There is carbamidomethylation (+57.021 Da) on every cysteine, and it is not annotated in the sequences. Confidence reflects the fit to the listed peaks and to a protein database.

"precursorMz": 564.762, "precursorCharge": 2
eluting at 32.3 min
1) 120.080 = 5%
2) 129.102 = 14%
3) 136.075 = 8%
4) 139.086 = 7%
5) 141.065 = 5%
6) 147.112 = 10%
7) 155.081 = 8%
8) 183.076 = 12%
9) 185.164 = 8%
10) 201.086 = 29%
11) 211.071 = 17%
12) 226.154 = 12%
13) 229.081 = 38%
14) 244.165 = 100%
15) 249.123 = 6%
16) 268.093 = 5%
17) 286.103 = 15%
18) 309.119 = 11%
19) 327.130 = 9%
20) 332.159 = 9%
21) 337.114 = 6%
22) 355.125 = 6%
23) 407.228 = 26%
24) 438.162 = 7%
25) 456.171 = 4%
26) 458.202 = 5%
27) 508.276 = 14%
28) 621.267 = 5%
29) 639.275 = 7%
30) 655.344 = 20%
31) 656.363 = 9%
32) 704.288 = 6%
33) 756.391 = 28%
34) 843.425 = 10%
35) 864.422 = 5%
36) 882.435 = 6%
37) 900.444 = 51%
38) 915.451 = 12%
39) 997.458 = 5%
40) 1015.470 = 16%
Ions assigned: 147.112 = y1 +K, 244.165 = y2 +P, 407.228 = y3 +Y, 508.276 = y4 +T, 655.344 = y5 +F, 756.391 = y6 +T, 843.425 = y7 +S, 900.444 = y8 +G, 1015.470 = y9 +D, 229.081 = b2 +(+42.01)-AD, 286.103 = b3 +G, 129.102 = y1-H2O, 226.154 = y2-H2O, 882.435 = y8-H2O, 997.458 = y9-H2O, 211.071 = b2-H2O, 268.093 = b3-H2O, 355.125 = b4-H2O, 456.171 = b5-H2O, 704.288 = b7-H2O, 201.086 = a2, 249.123 = int TF, 120.080 = imm(F), 136.075 = imm(Y)
Hits:
#1 (+42.01)-ADGSTFTYPK (prob. 80%)

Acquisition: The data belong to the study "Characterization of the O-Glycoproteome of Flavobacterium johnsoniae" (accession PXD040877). In terms of species, the sample is from Flavobacterium johnsoniae UW101. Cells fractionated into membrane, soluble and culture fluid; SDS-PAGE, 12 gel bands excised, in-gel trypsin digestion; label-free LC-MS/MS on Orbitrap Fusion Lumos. Sample details: strain: UW101; extract: SDS-PAGE gel bands, trypsin digest. Digestion of the proteins employed trypsin. The instrument was Orbitrap Fusion Lumos.